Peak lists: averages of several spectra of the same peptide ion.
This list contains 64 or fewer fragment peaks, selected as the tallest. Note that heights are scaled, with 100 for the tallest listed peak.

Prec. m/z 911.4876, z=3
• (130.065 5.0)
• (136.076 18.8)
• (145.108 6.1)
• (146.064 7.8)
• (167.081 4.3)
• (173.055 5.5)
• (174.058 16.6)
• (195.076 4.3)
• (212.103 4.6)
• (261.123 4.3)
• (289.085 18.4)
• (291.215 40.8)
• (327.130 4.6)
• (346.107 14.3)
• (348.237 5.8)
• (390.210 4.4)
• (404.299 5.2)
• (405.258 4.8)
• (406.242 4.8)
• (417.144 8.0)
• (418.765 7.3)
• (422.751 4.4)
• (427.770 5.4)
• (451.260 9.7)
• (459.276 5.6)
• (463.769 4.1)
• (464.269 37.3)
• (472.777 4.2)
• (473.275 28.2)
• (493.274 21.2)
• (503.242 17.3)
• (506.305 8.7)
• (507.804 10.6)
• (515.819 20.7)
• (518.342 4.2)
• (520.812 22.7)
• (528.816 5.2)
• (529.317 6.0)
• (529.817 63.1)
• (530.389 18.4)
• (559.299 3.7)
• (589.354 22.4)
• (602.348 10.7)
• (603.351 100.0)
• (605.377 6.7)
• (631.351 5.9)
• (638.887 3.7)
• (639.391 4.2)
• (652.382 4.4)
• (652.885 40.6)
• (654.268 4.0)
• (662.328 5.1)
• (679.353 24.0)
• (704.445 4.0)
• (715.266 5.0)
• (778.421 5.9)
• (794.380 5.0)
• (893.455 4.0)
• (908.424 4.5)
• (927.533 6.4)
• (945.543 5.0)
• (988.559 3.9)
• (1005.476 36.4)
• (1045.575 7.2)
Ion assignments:
y1	291.215
y2	406.242
y3	493.274
y4	679.353
y5	794.380
y6	908.424
y7	1005.476
y7++	503.242
b2	530.389
b5++	422.751
b6	945.543
b6++	473.275
b7++	529.817
b8++	603.351
b9++	652.885
y4-NH3	662.328
b6-H2O	927.533
b6-H2O++	464.269
b7-H2O++	520.812
internal-PN	212.103
internal-PND	327.130
internal-PNDWSD	715.266
imm(Y)	136.076
tag ion	145.108
Sequence: [iTRAQ4plex]-IK[iTRAQ4plex]PGC[Carbamidomethyl]TIFVFYLPNDWSDK[iTRAQ4plex] (0.99)
Chemical formula: C121[13C]9H194N27[15N]3O32S | Theoretical neutral mass: 2731.4409 Da | Matched intensity: 64% | Cleavages seen: 13 of 18 | Residues whose order the peaks leave open: I1-K2, P3-C5, F10-L12

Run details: The sample is from Plasmodium falciparum. These are HCD spectra.